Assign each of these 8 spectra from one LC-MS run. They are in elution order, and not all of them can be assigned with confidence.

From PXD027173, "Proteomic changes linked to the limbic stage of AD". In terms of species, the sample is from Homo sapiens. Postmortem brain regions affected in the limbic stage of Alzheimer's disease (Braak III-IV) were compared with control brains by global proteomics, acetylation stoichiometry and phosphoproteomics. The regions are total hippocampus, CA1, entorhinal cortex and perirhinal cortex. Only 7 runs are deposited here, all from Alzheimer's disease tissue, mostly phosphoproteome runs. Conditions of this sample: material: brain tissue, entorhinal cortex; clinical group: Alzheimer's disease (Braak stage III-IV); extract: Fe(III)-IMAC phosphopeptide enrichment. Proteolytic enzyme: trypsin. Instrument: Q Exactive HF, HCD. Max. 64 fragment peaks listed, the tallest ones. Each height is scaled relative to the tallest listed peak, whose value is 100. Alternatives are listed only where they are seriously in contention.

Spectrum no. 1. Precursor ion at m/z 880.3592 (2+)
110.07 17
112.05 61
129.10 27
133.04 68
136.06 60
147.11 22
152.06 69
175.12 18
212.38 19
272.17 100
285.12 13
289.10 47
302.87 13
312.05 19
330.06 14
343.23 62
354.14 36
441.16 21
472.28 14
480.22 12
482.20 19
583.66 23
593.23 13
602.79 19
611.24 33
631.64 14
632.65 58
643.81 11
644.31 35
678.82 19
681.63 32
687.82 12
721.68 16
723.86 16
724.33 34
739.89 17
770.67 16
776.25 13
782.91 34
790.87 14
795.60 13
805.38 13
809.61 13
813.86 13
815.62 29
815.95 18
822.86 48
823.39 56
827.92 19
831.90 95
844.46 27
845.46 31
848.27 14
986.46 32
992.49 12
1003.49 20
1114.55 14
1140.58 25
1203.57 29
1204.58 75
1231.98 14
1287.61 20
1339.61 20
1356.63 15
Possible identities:
- GAC[Carbamidomethyl]ST[Phospho]PDM[Oxidation]PQFEPVK (prob. 85%)
- another sequence or form (prob. 15%)
Backbone bonds with an ion: 6 of 14; Residues the ladder does not order: G1-C3, S4-T5, P6-M8, P9-F11, P13-V14
Annotation:
110.07 17 ?
112.05 61 ?
129.10 27 y1-18
133.04 68 immonium C(cam)
136.06 60 ?
147.11 22 y1
152.06 69 ?
175.12 18 ?
212.38 19 ?
272.17 100 ?
285.12 13 ?
289.10 47 b3
302.87 13 ?
312.05 19 ?
330.06 14 ?
343.23 62 y3
354.14 36 ?
441.16 21 ?
472.28 14 y4
480.22 12 ?
482.20 19 ?
583.66 23 ?
593.23 13 ?
602.79 19 ?
611.24 33 ?
631.64 14 ?
632.65 58 ?
643.81 11 y11-98(2+)
644.31 35 ?
678.82 19 ?
681.63 32 ?
687.82 12 ?
721.68 16 ?
723.86 16 ?
724.33 34 ?
739.89 17 ?
770.67 16 ?
776.25 13 ?
782.91 34 ?
790.87 14 ?
795.60 13 ?
805.38 13 ?
809.61 13 ?
813.86 13 ?
815.62 29 ?
815.95 18 ?
822.86 48 ?
823.39 56 ?
827.92 19 ?
831.90 95 ?
844.46 27 y7
845.46 31 ?
848.27 14 ?
986.46 32 ?
992.49 12 ?
1003.49 20 ?
1114.55 14 ?
1140.58 25 ?
1203.57 29 y10
1204.58 75 ?
1231.98 14 ?
1287.61 20 ?
1339.61 20 ?
1356.63 15 ?

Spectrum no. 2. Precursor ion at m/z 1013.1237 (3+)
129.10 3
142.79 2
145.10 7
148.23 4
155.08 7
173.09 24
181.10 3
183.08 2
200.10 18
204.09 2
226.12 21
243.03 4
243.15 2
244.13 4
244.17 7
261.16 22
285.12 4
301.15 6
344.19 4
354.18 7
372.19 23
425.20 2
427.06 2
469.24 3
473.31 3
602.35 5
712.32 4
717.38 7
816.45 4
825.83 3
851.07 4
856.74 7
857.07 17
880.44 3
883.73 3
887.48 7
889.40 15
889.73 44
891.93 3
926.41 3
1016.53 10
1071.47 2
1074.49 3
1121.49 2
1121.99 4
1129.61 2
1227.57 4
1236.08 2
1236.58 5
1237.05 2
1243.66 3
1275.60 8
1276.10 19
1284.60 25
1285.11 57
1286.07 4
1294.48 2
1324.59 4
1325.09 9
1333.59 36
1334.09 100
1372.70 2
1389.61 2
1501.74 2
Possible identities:
- ATAQPPTETGESS[Phospho]QAEENIEAVDETKPK (prob. 40%)
- ATAQPPTETGES[Phospho]SQAEENIEAVDETKPK (prob. 35%)
- ATAQPPTET[Phospho]GESSQAEENIEAVDETKPK (prob. 20%)
Annotation for the leading candidate:
129.10 3 y1-18
142.79 2 ?
145.10 7 a2
148.23 4 ?
155.08 7 b2-18
173.09 24 b2
181.10 3 ?
183.08 2 ?
200.10 18 ?
204.09 2 ?
226.12 21 b3-18
243.03 4 ?
243.15 2 ?
244.13 4 b3
244.17 7 y2
261.16 22 ?
285.12 4 ?
301.15 6 int. TAQ
344.19 4 a4
354.18 7 b4-18
372.19 23 b4
425.20 2 int. PPTE
427.06 2 ?
469.24 3 b5
473.31 3 y4
602.35 5 y5
712.32 4 ?
717.38 7 y6
816.45 4 y7
825.83 3 ?
851.07 4 ?
856.74 7 ?
857.07 17 ?
880.44 3 ?
883.73 3 ?
887.48 7 y8
889.40 15 ?
889.73 44 ?
891.93 3 ?
926.41 3 ?
1016.53 10 y9
1071.47 2 ?
1074.49 3 ?
1121.49 2 y20(2+)
1121.99 4 y20(2+) M+1
1129.61 2 y10
1227.57 4 ?
1236.08 2 y23-98(2+)
1236.58 5 y23-98(2+) M+1
1237.05 2 ?
1243.66 3 y11
1275.60 8 ?
1276.10 19 ?
1284.60 25 y24-98(2+)
1285.11 57 y24-98(2+) M+1
1286.07 4 ?
1294.48 2 ?
1324.59 4 y24-18(2+)
1325.09 9 y24-17(2+)
1333.59 36 y24(2+)
1334.09 100 y24(2+) M+1
1372.70 2 y12
1389.61 2 ?
1501.74 2 y13

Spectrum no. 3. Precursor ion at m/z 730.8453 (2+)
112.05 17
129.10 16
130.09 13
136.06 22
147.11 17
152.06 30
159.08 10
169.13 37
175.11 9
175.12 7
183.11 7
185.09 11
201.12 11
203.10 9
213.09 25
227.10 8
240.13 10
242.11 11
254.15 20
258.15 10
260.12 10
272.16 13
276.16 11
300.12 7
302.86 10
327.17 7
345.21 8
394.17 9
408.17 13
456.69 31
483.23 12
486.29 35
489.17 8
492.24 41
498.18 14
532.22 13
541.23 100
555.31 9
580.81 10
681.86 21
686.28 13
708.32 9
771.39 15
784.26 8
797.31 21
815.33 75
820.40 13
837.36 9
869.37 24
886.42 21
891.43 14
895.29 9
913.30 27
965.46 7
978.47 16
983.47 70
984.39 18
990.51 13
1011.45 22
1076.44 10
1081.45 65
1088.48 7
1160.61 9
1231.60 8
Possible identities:
- TTGIVET[Phospho]HFTFK (prob. 80%)
- TTGIVETHFT[Phospho]FK (prob. 10%)
Annotation for the leading candidate:
112.05 17 ?
129.10 16 y1-18
130.09 13 y1-17
136.06 22 ?
147.11 17 y1
152.06 30 ?
159.08 10 ?
169.13 37 ?
175.11 9 a2
175.12 7 ?
183.11 7 ?
185.09 11 b2-18
201.12 11 ?
203.10 9 b2
213.09 25 ?
227.10 8 ?
240.13 10 ?
242.11 11 b3-18
254.15 20 ?
258.15 10 ?
260.12 10 b3
272.16 13 ?
276.16 11 ?
300.12 7 ?
302.86 10 ?
327.17 7 ?
345.21 8 ?
394.17 9 ?
408.17 13 ?
456.69 31 ?
483.23 12 ?
486.29 35 ?
489.17 8 ?
492.24 41 ?
498.18 14 ?
532.22 13 ?
541.23 100 ?
555.31 9 ?
580.81 10 y10-98(2+)
681.86 21 parent-98(2+)
686.28 13 ?
708.32 9 ?
771.39 15 ?
784.26 8 ?
797.31 21 ?
815.33 75 ?
820.40 13 ?
837.36 9 ?
869.37 24 ?
886.42 21 ?
891.43 14 y7-98
895.29 9 ?
913.30 27 ?
965.46 7 ?
978.47 16 ?
983.47 70 ?
984.39 18 ?
990.51 13 y8-98
1011.45 22 ?
1076.44 10 ?
1081.45 65 ?
1088.48 7 y8
1160.61 9 y10-98
1231.60 8 ?

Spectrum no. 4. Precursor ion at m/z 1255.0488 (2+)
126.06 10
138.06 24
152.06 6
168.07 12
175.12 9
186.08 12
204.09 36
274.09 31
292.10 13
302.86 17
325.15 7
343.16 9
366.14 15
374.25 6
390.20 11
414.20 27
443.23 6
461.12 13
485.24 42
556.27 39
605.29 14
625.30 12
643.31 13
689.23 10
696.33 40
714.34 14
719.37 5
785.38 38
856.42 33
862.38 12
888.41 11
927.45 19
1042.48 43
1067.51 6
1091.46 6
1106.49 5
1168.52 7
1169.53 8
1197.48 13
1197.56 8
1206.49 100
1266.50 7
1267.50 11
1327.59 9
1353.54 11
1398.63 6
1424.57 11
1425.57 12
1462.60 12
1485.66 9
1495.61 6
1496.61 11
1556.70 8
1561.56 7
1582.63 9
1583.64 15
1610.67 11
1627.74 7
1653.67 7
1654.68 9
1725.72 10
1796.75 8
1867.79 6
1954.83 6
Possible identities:
- [Acetyl]-AASAAAASAAAASAASGS[Phospho]PGPGEGSAGGEK (prob. 98%)
Backbone bonds with an ion: 17 of 29; Residues the ladder does not order: A1-A4, G17-S18, P19-G20, P21-E23, G24-A26, G27-K30
Annotation:
126.06 10 ?
138.06 24 ?
152.06 6 ?
168.07 12 ?
175.12 9 ?
186.08 12 ?
204.09 36 ?
274.09 31 ?
292.10 13 ?
302.86 17 ?
325.15 7 b4-18
343.16 9 b4
366.14 15 ?
374.25 6 ?
390.20 11 y4
414.20 27 b5
443.23 6 y5-18
461.12 13 ?
485.24 42 b6
556.27 39 b7
605.29 14 y7
625.30 12 b8-18
643.31 13 b8
689.23 10 ?
696.33 40 b9-18
714.34 14 b9
719.37 5 ?
785.38 38 b10
856.42 33 b11
862.38 12 ?
888.41 11 y10
927.45 19 b12
1042.48 43 y12
1067.51 6 b14-18
1091.46 6 ?
1106.49 5 ?
1168.52 7 y14-98
1169.53 8 y14-98 M+1
1197.48 13 ?
1197.56 8 ?
1206.49 100 ?
1266.50 7 y14
1267.50 11 ?
1327.59 9 ?
1353.54 11 y15
1398.63 6 ?
1424.57 11 y16
1425.57 12 y16 M+1
1462.60 12 ?
1485.66 9 ?
1495.61 6 y17
1496.61 11 y17 M+1
1556.70 8 ?
1561.56 7 ?
1582.63 9 y18
1583.64 15 y18 M+1
1610.67 11 ?
1627.74 7 ?
1653.67 7 y19
1654.68 9 y19 M+1
1725.72 10 ?
1796.75 8 ?
1867.79 6 ?
1954.83 6 ?

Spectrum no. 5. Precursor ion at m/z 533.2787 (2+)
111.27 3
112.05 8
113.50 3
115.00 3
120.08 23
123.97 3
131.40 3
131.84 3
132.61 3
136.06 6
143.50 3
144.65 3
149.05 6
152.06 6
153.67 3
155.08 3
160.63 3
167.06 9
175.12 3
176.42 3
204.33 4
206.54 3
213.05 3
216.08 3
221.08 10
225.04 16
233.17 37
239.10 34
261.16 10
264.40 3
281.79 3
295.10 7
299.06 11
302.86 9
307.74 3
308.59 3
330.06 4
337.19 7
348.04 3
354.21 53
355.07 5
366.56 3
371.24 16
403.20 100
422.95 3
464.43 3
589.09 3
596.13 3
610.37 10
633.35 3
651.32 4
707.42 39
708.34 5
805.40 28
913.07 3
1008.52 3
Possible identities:
- IFPGLS[Phospho]PVR (prob. 99%)
Backbone bonds with an ion: 5 of 8; Residues the ladder does not order: I1-F2, L5-S6, P7-V8
Annotation:
111.27 3 ?
112.05 8 ?
113.50 3 ?
115.00 3 ?
120.08 23 immonium F
123.97 3 ?
131.40 3 ?
131.84 3 ?
132.61 3 ?
136.06 6 ?
143.50 3 ?
144.65 3 ?
149.05 6 ?
152.06 6 ?
153.67 3 ?
155.08 3 int. PG
160.63 3 ?
167.06 9 ?
175.12 3 y1
176.42 3 ?
204.33 4 ?
206.54 3 ?
213.05 3 ?
216.08 3 ?
221.08 10 ?
225.04 16 ?
233.17 37 a2
239.10 34 ?
261.16 10 b2
264.40 3 ?
281.79 3 ?
295.10 7 ?
299.06 11 ?
302.86 9 ?
307.74 3 ?
308.59 3 ?
330.06 4 ?
337.19 7 ?
348.04 3 ?
354.21 53 y3-17
355.07 5 ?
366.56 3 ?
371.24 16 y3
403.20 100 y7(2+)
422.95 3 ?
464.43 3 ?
589.09 3 ?
596.13 3 ?
610.37 10 y6-98
633.35 3 ?
651.32 4 y5
707.42 39 y7-98
708.34 5 y6
805.40 28 y7
913.07 3 ?
1008.52 3 ?

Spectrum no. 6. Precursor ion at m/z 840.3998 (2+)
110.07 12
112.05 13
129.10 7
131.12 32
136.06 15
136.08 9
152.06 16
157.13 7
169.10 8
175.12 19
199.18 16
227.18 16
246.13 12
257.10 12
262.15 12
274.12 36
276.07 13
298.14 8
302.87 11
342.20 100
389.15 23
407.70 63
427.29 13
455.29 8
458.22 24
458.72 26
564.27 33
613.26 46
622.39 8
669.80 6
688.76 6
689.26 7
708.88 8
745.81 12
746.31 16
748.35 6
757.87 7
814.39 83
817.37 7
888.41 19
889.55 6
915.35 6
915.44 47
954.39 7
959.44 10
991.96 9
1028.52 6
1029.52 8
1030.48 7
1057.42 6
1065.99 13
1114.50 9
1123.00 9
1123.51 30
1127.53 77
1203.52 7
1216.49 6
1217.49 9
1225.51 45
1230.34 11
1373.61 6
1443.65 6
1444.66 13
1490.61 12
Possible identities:
- LLDLPAAAS[Phospho]SEDIER (prob. 95%)
Backbone bonds with an ion: 7 of 14; Residues the ladder does not order: P5-A6, S10-E14
Annotation:
110.07 12 ?
112.05 13 ?
129.10 7 ?
131.12 32 ?
136.06 15 ?
136.08 9 ?
152.06 16 ?
157.13 7 ?
169.10 8 ?
175.12 19 y1
199.18 16 a2
227.18 16 b2
246.13 12 ?
257.10 12 ?
262.15 12 ?
274.12 36 ?
276.07 13 ?
298.14 8 ?
302.87 11 ?
342.20 100 b3
389.15 23 ?
407.70 63 ?
427.29 13 a4
455.29 8 b4
458.22 24 ?
458.72 26 ?
564.27 33 y11-98(2+)
613.26 46 y11(2+)
622.39 8 ?
669.80 6 y12(2+)
688.76 6 ?
689.26 7 ?
708.88 8 ?
745.81 12 ?
746.31 16 ?
748.35 6 y6
757.87 7 ?
814.39 83 ?
817.37 7 y7-98
888.41 19 y8-98
889.55 6 ?
915.35 6 y7
915.44 47 ?
954.39 7 ?
959.44 10 y9-98
991.96 9 ?
1028.52 6 ?
1029.52 8 ?
1030.48 7 y10-98
1057.42 6 y9
1065.99 13 ?
1114.50 9 ?
1123.00 9 ?
1123.51 30 ?
1127.53 77 y11-98
1203.52 7 ?
1216.49 6 ?
1217.49 9 ?
1225.51 45 y11
1230.34 11 ?
1373.61 6 ?
1443.65 6 ?
1444.66 13 ?
1490.61 12 ?

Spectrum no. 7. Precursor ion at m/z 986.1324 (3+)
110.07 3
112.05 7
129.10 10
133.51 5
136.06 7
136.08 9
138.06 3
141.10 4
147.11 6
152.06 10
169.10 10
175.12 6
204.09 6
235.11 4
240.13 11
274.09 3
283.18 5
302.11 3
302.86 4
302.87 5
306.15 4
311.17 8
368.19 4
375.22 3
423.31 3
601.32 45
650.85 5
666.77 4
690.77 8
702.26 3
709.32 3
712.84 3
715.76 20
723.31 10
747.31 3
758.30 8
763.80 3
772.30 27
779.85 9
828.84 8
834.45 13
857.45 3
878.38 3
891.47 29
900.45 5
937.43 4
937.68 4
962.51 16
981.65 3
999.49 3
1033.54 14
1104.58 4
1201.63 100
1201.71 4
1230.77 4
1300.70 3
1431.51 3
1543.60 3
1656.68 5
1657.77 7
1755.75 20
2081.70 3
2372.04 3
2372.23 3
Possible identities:
- YAAS[Phospho]DSEPERDELLVPAAAGPYATVQR (prob. 55%)
- YAASDS[Phospho]EPERDELLVPAAAGPYATVQR (prob. 35%)
Annotation for the leading candidate:
110.07 3 ?
112.05 7 ?
129.10 10 ?
133.51 5 ?
136.06 7 ?
136.08 9 immonium Y
138.06 3 ?
141.10 4 int. PA-28
147.11 6 ?
152.06 10 ?
169.10 10 int. PA
175.12 6 y1
204.09 6 ?
235.11 4 b2
240.13 11 int. PAA
274.09 3 ?
283.18 5 ?
302.11 3 ?
302.86 4 ?
302.87 5 ?
306.15 4 b3
311.17 8 int. PAAA
368.19 4 int. PAAAG
375.22 3 ?
423.31 3 ?
601.32 45 y12(2+)
650.85 5 y13(2+)
666.77 4 b12-98(2+)
690.77 8 ?
702.26 3 ?
709.32 3 ?
712.84 3 ?
715.76 20 b12(2+)
723.31 10 b13-98(2+)
747.31 3 ?
758.30 8 ?
763.80 3 ?
772.30 27 b13(2+)
779.85 9 b14-98(2+)
828.84 8 b14(2+)
834.45 13 y7
857.45 3 ?
878.38 3 b15(2+)
891.47 29 y8
900.45 5 ?
937.43 4 ?
937.68 4 ?
962.51 16 y9
981.65 3 ?
999.49 3 ?
1033.54 14 y10
1104.58 4 y11
1201.63 100 y12
1201.71 4 ?
1230.77 4 ?
1300.70 3 y13
1431.51 3 ?
1543.60 3 b13
1656.68 5 b14
1657.77 7 b15-98
1755.75 20 b15
2081.70 3 ?
2372.04 3 ?
2372.23 3 ?

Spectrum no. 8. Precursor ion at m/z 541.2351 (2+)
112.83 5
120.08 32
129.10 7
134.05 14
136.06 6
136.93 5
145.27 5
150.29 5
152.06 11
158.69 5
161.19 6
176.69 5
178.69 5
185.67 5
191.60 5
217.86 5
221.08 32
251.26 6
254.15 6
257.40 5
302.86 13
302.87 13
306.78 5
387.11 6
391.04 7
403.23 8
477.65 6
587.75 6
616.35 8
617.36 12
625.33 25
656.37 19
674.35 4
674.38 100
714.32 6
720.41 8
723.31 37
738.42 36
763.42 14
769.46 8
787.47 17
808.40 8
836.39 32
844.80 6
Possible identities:
- KSFAS[Phospho]LFSD (prob. 55%)
- KS[Phospho]FASLFSD (prob. 35%)
Annotation for the leading candidate:
112.83 5 ?
120.08 32 immonium F
129.10 7 ?
134.05 14 y1
136.06 6 ?
136.93 5 ?
145.27 5 ?
150.29 5 ?
152.06 11 ?
158.69 5 ?
161.19 6 ?
176.69 5 ?
178.69 5 ?
185.67 5 ?
191.60 5 ?
217.86 5 ?
221.08 32 y2
251.26 6 ?
254.15 6 ?
257.40 5 ?
302.86 13 ?
302.87 13 ?
306.78 5 ?
387.11 6 ?
391.04 7 ?
403.23 8 ?
477.65 6 ?
587.75 6 ?
616.35 8 b6-98
617.36 12 ?
625.33 25 ?
656.37 19 ?
674.35 4 ?
674.38 100 ?
714.32 6 b6
720.41 8 ?
723.31 37 ?
738.42 36 ?
763.42 14 b7-98
769.46 8 ?
787.47 17 ?
808.40 8 ?
836.39 32 ?
844.80 6 ?